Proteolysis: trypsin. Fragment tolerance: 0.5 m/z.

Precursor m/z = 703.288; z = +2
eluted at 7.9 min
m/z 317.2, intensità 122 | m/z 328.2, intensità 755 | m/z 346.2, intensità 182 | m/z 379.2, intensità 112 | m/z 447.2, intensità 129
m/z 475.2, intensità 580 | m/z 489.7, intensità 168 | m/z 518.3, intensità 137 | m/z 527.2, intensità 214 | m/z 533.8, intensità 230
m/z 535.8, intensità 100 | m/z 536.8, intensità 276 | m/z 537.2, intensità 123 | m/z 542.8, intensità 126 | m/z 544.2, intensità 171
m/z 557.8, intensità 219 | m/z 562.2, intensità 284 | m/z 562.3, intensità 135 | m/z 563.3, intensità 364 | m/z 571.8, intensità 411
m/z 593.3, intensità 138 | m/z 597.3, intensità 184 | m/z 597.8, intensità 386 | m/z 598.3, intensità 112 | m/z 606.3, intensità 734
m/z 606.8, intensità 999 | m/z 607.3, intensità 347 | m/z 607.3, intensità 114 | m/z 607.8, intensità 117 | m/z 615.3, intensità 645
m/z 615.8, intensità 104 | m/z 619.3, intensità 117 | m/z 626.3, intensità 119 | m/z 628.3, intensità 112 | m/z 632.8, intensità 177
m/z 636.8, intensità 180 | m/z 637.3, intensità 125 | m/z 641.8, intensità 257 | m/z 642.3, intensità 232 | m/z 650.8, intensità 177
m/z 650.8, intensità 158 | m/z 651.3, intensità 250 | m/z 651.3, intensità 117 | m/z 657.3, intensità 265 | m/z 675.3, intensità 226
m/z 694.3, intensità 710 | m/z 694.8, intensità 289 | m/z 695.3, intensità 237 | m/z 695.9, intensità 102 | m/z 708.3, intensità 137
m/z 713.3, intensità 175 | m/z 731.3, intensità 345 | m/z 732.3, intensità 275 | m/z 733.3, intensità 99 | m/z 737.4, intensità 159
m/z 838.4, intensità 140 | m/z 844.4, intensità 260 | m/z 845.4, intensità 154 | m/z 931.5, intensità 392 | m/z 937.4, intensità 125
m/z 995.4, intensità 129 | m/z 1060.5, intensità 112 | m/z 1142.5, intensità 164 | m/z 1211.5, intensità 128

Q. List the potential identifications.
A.
- DTEESLGHDSASAS	99%

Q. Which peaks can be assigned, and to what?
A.
317.2,y4-H2O
328.2,b3-H2O
346.2,b3
447.2,a4
475.2,b4
537.2,y6
544.2,b5-H2O
562.2,b5
571.8,b11^2
615.3,b12^2
657.3,b6-H2O
675.3,b6
694.3,precursor-H2O^2
713.3,y8-H2O
731.3,y8
844.4,y9
845.4,y9 iso1
931.5,y10
1060.5,y11
1142.5,b11
1211.5,b12-H2O

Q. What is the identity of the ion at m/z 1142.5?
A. That's b11 at m/z 1142.5, in other words the first 11 residues (DTEESLGHDSA), charge 1+.

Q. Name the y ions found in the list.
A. y6, y8, y9, y10 and y11.